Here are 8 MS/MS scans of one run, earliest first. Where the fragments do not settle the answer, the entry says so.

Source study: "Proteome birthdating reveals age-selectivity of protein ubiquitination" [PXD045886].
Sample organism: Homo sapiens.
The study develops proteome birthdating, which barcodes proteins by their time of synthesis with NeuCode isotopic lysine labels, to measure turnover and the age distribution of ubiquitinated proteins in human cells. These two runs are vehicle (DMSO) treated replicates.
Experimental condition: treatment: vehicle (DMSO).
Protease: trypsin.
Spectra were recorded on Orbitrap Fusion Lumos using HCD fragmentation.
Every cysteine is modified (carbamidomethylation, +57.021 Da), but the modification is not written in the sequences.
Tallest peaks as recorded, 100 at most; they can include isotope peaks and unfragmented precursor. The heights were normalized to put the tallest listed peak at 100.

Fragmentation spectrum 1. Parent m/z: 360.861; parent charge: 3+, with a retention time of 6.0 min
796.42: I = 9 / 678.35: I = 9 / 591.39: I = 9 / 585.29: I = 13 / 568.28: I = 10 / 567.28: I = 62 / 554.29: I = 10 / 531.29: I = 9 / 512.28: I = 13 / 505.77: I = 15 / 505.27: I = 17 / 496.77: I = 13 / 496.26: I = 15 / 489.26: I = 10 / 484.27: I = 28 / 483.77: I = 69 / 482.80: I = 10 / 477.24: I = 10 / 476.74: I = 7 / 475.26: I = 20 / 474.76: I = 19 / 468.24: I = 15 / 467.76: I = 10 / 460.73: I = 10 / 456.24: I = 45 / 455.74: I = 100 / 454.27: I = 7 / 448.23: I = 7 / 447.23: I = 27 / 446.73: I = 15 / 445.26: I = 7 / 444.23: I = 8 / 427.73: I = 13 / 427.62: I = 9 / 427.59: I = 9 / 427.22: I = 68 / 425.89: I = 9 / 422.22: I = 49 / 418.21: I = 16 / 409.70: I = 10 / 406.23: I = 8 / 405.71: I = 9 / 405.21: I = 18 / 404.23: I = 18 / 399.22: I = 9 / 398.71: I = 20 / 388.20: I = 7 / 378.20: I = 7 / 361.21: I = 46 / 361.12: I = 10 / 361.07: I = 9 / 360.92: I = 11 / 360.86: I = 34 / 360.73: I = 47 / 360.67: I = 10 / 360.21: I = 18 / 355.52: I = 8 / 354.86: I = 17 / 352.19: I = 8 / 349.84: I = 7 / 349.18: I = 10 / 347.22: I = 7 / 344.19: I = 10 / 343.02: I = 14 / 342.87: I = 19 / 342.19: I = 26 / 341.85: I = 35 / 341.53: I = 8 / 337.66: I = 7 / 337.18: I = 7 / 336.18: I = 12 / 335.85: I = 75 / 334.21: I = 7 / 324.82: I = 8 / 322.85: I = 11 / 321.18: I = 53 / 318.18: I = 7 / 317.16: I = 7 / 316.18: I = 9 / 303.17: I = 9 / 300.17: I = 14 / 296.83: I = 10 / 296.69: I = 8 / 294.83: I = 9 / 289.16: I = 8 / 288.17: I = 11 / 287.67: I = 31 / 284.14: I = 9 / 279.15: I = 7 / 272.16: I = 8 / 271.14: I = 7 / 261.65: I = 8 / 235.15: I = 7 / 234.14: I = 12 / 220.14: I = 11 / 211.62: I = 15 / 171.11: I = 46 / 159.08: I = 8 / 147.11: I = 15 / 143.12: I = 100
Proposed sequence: LGFITNNSSK [fairly high, 95%]
Neutral mass: 1079.561 Da
Peak annotations:
147.11 → y1 +K
234.14 → y2 +S
321.18 → y3 +S
455.74 → y8 2+
171.11 → b2 +LG
303.17 → y3-H2O
446.73 → y8-H2O 2+
300.17 → b3-H2O
143.12 → a2
354.86 → precursor-H2O 3+
360.86 → precursor 3+
456.24 → y8 2+ 13C

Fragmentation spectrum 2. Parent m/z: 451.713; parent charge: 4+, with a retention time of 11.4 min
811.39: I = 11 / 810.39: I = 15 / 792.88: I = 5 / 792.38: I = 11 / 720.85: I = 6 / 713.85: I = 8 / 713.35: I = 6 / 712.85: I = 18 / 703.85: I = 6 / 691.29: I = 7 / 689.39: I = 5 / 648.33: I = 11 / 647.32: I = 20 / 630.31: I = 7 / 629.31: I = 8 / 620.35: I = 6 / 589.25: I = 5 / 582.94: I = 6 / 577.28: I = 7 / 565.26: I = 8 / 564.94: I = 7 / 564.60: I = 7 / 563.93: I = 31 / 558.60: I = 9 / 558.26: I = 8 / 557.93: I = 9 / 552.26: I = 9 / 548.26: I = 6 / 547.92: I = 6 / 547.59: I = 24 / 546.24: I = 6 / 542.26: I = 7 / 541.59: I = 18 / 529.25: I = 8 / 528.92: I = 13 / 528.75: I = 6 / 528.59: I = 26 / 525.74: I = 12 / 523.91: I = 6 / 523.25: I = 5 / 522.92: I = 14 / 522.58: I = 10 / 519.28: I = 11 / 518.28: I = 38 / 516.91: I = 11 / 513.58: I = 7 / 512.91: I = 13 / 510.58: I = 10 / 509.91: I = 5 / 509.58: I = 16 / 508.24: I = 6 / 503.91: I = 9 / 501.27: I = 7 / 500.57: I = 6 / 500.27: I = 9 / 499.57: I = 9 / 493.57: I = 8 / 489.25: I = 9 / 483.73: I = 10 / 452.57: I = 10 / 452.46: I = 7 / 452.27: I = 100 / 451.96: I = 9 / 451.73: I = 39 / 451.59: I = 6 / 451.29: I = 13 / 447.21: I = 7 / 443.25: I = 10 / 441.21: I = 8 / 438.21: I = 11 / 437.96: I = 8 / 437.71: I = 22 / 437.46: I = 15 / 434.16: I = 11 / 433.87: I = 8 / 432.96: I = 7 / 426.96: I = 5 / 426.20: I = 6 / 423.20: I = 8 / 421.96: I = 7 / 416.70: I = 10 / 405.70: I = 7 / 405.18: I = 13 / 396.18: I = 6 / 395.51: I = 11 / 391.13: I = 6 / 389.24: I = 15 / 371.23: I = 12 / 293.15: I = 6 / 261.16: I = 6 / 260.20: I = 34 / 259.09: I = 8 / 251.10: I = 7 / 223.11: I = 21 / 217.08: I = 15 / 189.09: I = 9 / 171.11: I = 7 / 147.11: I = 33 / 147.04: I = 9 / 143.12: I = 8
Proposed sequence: YSEKEDK[+114.0429]YEEEIK [low, 50%] or YSEK[+114.0429]EDKYEEEIK [low, 45%]
The fragments leave the site open.
Neutral mass: 1802.823 Da
Peak annotations under the best match:
147.11 → y1 +K
260.20 → y2 +I
389.24 → y3 +E
518.28 → y4 +E
647.32 → y5 +E
810.39 → y6 +Y
405.70 → y6 2+
712.85 → y10 2+
547.59 → y12 3+ +SE
251.10 → b2 +YS
508.24 → b4 +EK
371.23 → y3-H2O
500.27 → y4-H2O
629.31 → y5-H2O
792.38 → y6-H2O
703.85 → y10-H2O 2+
223.11 → a2
447.21 → precursor-H2O 4+
519.28 → y4 13C
547.92 → y12 3+ 13C
548.26 → y12 3+ 13C2
648.33 → y5 13C
713.35 → y10 2+ 13C
713.85 → y10 2+ 13C2
811.39 → y6 13C

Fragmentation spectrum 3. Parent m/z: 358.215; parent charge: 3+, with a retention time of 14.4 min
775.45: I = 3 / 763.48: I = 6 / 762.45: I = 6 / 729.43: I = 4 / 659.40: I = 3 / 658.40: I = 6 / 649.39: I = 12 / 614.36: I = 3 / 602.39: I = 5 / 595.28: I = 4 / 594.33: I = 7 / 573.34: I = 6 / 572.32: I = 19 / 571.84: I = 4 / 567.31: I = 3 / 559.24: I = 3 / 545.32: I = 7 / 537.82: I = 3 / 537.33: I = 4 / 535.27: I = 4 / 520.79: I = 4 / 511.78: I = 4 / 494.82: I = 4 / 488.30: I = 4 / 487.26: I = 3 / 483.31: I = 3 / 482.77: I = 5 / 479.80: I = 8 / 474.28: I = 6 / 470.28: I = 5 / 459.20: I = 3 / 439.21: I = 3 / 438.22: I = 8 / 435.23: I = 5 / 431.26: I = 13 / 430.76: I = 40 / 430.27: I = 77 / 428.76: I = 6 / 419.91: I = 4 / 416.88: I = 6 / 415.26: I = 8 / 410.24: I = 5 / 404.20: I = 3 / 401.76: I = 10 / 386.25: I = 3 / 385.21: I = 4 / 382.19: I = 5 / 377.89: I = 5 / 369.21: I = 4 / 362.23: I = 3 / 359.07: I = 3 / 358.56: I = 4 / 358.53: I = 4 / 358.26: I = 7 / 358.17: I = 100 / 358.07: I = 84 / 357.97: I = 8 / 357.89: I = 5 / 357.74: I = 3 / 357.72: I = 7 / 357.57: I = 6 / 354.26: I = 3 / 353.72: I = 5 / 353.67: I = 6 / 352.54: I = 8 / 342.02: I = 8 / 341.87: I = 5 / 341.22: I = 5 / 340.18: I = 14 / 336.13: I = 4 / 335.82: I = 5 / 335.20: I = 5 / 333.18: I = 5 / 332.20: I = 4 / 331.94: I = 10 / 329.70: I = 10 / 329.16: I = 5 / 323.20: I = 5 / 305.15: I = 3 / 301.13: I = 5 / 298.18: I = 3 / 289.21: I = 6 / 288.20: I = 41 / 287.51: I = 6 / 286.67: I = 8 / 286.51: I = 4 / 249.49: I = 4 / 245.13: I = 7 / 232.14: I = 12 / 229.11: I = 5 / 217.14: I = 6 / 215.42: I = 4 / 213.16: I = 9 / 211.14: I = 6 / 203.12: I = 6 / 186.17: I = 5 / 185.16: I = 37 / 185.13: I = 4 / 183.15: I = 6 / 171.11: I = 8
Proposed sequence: LMVALAK[+114.0429]GR [fairly high, 90%]
Neutral mass: 1071.623 Da
Peak annotations:
232.14 → y2 +GR
474.28 → y3 +K[+114.0429]
545.32 → y4 +A
658.40 → y5 +L
329.70 → y5 2+
729.43 → y6 +A
245.13 → b2 +LM
217.14 → a2
352.54 → precursor-NH3 3+
659.40 → y5 13C

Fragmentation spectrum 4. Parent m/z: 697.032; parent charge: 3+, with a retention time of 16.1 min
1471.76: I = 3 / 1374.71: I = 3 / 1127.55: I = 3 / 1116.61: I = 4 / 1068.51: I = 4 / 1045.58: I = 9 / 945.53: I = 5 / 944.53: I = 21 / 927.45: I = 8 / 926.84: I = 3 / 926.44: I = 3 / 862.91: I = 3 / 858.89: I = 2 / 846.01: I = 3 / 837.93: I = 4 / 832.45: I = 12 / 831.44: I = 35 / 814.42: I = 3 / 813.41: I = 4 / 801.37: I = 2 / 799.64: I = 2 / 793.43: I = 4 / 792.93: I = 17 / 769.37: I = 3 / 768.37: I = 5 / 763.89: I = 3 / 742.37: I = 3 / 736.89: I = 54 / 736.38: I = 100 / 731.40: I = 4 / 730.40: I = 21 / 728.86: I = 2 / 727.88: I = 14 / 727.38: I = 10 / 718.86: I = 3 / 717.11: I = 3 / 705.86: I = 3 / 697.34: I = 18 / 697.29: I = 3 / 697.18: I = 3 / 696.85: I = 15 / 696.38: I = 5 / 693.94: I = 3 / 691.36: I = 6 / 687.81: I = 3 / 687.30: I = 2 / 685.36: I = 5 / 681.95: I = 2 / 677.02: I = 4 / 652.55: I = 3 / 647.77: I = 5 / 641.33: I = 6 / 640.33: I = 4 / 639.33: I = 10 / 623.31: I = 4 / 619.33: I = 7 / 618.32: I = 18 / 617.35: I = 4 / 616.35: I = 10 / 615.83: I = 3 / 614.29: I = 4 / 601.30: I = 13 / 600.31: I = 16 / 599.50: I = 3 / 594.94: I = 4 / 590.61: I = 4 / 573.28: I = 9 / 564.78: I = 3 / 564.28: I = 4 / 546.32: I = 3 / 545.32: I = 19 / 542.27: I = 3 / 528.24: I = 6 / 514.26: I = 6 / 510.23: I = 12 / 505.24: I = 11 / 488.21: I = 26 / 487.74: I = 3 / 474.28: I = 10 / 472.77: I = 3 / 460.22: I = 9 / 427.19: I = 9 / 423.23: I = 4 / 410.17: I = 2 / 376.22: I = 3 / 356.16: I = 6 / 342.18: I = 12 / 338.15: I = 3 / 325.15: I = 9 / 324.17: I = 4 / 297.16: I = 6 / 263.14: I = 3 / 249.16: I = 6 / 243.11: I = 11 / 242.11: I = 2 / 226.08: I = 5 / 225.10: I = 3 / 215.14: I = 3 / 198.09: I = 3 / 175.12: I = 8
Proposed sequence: QNVYIPGSNATLTNAAGK[+114.0429]R [high, 99%]
Neutral mass: 2088.074 Da
Peak annotations:
175.12 → y1 +R
474.28 → y3 +GK[+114.0429]
545.32 → y4 +A
616.35 → y5 +A
730.40 → y6 +N
831.44 → y7 +T
944.53 → y8 +L
472.77 → y8 2+
1045.58 → y9 +T
1116.61 → y10 +A
615.83 → y11 2+ +N
1374.71 → y13 +GS
1471.76 → y14 +P
736.38 → y14 2+
792.93 → y15 2+ +I
243.11 → b2 +QN
342.18 → b3 +V
505.24 → b4 +Y
618.32 → b5 +I
727.38 → y14-H2O 2+
225.10 → b2-H2O
226.08 → b2-NH3
324.17 → b3-H2O
325.15 → b3-NH3
488.21 → b4-NH3
600.31 → b5-H2O
601.30 → b5-NH3
1127.55 → b11-H2O
215.14 → internal-TL
242.11 → internal-PGS
263.14 → internal-VY
356.16 → internal-PGSN
376.22 → internal-VYI
427.19 → internal-PGSNA
528.24 → internal-PGSNAT
546.32 → y4 13C
617.35 → y5 13C
619.33 → b5 13C
727.88 → y14-H2O 2+ 13C
731.40 → y6 13C
736.89 → y14 2+ 13C
793.43 → y15 2+ 13C
832.45 → y7 13C
945.53 → y8 13C

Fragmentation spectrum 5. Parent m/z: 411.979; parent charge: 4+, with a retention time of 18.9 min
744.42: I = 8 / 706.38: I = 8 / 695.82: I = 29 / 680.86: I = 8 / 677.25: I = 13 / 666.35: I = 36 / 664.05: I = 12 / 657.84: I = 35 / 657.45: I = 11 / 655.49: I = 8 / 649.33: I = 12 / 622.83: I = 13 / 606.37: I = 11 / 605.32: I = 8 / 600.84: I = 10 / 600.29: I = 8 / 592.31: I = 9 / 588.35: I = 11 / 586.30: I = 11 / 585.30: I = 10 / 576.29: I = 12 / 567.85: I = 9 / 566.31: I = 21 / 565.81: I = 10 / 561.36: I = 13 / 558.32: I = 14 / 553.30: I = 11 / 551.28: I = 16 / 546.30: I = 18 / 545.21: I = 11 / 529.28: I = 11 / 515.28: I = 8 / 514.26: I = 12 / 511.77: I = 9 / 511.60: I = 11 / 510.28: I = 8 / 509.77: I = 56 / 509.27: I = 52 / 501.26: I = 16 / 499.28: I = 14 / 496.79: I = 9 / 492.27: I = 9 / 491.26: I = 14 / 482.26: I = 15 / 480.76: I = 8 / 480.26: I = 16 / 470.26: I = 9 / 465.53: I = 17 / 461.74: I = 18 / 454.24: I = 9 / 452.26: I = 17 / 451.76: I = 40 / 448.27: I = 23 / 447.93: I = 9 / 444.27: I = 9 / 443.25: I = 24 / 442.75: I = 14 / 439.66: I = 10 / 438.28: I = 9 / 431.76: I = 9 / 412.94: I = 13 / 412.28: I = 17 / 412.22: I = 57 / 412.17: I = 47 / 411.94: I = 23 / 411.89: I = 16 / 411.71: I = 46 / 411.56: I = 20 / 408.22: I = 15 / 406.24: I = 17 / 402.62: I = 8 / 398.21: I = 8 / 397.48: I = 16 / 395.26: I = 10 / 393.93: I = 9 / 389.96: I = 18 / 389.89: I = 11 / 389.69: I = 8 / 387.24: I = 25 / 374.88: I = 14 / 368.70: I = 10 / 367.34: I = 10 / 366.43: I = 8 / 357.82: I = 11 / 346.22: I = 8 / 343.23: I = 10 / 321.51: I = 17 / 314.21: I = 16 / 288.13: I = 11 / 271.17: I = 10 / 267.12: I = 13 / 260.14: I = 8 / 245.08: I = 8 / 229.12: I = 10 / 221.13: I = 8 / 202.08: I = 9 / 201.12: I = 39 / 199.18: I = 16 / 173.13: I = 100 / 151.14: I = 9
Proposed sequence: SLLSNLDEVKK[+114.0429]ER [fairly high, 95%] or SLLSNLDEVK[+114.0429]KER [very low, 5%]
The fragments leave the site open.
Neutral mass: 1643.887 Da
Peak annotations under the best match:
546.30 → y3 +K[+114.0429]ER
387.24 → y5 2+ +VK
451.76 → y6 2+ +E
509.27 → y7 2+ +D
565.81 → y8 2+ +L
622.83 → y9 2+ +N
666.35 → y10 2+ +S
482.26 → y11 3+ +L
201.12 → b2 +SL
314.21 → b3 +L
515.28 → b5 +SN
442.75 → y6-H2O 2+
657.84 → y10-NH3 2+
173.13 → a2
452.26 → y6 2+ 13C
509.77 → y7 2+ 13C
510.28 → y7 2+ 13C2

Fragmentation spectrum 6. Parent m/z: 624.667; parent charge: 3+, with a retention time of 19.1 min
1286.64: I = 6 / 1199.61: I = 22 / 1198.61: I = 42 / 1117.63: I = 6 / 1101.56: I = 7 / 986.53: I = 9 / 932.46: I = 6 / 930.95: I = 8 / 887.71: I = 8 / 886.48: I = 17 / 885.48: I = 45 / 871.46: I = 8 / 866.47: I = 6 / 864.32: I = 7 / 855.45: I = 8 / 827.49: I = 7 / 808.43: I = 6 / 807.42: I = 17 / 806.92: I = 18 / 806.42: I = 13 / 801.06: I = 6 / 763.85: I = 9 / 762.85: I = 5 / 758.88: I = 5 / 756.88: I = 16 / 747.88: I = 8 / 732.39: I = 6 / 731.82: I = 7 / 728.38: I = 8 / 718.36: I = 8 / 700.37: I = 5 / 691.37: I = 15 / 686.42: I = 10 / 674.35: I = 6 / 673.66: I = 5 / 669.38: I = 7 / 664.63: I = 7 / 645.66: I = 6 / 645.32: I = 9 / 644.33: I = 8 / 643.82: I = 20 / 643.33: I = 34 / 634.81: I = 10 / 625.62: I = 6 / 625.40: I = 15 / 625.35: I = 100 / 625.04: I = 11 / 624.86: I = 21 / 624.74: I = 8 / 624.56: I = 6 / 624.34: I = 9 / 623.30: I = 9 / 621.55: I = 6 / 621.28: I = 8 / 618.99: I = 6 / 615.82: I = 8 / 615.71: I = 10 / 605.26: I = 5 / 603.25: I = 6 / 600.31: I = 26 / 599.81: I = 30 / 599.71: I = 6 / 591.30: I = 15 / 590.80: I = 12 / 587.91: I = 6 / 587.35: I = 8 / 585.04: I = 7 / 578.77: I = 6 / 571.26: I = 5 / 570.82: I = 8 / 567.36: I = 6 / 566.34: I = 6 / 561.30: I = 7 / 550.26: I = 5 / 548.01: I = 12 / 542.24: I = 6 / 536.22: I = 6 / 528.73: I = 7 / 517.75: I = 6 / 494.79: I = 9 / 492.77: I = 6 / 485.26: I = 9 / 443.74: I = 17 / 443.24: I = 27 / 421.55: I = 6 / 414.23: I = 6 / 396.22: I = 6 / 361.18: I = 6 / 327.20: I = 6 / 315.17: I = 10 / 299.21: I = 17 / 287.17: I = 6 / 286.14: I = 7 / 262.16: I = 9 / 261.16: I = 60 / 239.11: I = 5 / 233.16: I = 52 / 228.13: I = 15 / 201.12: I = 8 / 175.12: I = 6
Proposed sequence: IFVGGLSPDTPEEK[+114.0429]IR [high, 99%]
Neutral mass: 1870.979 Da
Peak annotations:
175.12 → y1 +R
885.48 → y6
443.24 → y6 2+
986.53 → y7 +T
1101.56 → y8 +D
1198.61 → y9 +P
599.81 → y9 2+
643.33 → y10 2+ +S
728.38 → y12 2+ +GL
756.88 → y13 2+ +G
806.42 → y14 2+ +V
261.16 → b2 +IF
587.35 → b6
485.26 → y7-NH3 2+
590.80 → y9-H2O 2+
634.81 → y10-NH3 2+
747.88 → y13-H2O 2+
233.16 → a2
618.99 → precursor-NH3 3+
201.12 → internal-LS
228.13 → internal-GGL
315.17 → internal-GGLS
327.20 → internal-VGGL
262.16 → b2 13C
443.74 → y6 2+ 13C
591.30 → y9-H2O 2+ 13C
600.31 → y9 2+ 13C
643.82 → y10 2+ 13C
644.33 → y10 2+ 13C2
806.92 → y14 2+ 13C
807.42 → y14 2+ 13C2
886.48 → y6 13C
1199.61 → y9 13C

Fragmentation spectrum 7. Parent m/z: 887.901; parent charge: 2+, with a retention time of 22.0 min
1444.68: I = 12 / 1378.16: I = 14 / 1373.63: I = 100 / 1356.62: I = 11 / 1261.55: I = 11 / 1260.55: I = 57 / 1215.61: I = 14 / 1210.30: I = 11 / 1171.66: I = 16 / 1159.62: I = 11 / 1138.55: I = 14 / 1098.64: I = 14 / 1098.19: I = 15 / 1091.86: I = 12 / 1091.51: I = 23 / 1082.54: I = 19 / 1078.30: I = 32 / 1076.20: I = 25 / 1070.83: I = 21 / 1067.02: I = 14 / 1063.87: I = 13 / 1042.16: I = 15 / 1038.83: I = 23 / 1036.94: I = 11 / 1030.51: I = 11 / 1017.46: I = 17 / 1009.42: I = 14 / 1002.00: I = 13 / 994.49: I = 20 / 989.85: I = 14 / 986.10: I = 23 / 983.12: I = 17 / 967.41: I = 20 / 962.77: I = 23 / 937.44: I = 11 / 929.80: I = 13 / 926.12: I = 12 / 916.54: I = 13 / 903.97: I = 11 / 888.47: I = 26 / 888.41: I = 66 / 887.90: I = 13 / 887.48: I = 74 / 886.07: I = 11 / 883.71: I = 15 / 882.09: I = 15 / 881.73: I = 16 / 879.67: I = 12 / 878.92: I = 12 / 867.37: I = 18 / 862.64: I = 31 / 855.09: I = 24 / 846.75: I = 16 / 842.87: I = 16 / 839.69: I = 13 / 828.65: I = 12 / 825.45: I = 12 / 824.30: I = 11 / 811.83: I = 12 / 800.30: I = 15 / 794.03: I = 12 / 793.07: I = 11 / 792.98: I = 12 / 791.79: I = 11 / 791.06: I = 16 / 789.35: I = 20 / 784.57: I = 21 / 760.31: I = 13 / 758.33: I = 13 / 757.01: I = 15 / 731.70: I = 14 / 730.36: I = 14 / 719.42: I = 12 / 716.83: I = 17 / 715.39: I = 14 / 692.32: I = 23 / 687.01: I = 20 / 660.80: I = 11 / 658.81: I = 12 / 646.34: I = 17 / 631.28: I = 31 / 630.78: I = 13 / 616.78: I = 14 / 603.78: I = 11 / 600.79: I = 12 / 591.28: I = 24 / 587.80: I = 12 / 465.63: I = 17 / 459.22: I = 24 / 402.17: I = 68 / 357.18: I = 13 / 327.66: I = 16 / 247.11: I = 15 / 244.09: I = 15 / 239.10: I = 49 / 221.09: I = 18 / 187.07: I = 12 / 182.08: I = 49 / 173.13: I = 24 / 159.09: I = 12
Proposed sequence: SK[+114.0429]ESGWVENEIYGY [high, 99%]
Neutral mass: 1773.787 Da
Peak annotations:
182.08 → y1 +Y
239.10 → y2 +G
402.17 → y3 +Y
758.33 → y6 +NEI
459.22 → b3 +SK[+114.0429]E
789.35 → b6 +SGW
1017.46 → b8 +VE
1260.55 → b10 +NE
630.78 → b10 2+
1373.63 → b11 +I
221.09 → y2-H2O
887.90 → precursor 2+
357.18 → internal-NEI
159.09 → immonium W
1261.55 → b10 13C

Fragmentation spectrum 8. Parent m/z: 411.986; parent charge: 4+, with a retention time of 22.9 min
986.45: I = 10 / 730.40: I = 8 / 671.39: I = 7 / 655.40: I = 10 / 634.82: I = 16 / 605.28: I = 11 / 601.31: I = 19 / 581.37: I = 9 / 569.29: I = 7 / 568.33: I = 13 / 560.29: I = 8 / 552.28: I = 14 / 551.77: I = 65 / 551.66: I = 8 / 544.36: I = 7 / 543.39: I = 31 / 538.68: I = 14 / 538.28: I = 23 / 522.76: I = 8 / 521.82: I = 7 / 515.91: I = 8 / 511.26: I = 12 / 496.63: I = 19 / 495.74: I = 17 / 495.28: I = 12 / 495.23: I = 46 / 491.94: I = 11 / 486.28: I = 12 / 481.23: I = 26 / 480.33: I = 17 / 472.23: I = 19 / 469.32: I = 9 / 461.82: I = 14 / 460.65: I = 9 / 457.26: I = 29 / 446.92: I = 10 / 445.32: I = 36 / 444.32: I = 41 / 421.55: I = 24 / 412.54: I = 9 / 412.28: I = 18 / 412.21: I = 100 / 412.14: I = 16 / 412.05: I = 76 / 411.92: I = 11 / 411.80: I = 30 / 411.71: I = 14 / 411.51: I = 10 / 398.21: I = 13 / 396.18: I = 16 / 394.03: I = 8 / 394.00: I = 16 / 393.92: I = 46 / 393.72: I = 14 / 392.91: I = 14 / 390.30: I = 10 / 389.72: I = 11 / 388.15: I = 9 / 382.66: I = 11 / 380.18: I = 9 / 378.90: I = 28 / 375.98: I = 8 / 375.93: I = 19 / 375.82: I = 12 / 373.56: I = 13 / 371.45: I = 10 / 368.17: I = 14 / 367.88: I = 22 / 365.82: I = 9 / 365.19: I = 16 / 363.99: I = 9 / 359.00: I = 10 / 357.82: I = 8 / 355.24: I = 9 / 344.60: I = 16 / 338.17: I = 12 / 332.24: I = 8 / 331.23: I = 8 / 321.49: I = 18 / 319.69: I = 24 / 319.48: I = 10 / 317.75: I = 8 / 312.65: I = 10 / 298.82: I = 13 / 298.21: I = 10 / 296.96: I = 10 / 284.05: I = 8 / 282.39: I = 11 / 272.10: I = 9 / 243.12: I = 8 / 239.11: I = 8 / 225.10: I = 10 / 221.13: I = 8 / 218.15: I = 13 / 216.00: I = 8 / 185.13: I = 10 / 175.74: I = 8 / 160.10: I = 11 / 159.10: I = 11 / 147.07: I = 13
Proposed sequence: KDHSHTPWIVIIAK [fairly high, 90%]
Neutral mass: 1643.915 Da
Peak annotations:
218.15 → y2 +AK
331.23 → y3 +I
444.32 → y4 +I
543.39 → y5 +V
605.28 → b5
495.23 → b8 2+ +TPW
551.77 → b9 2+ +I
601.31 → b10 2+ +V
495.74 → b8 2+ 13C
552.28 → b9 2+ 13C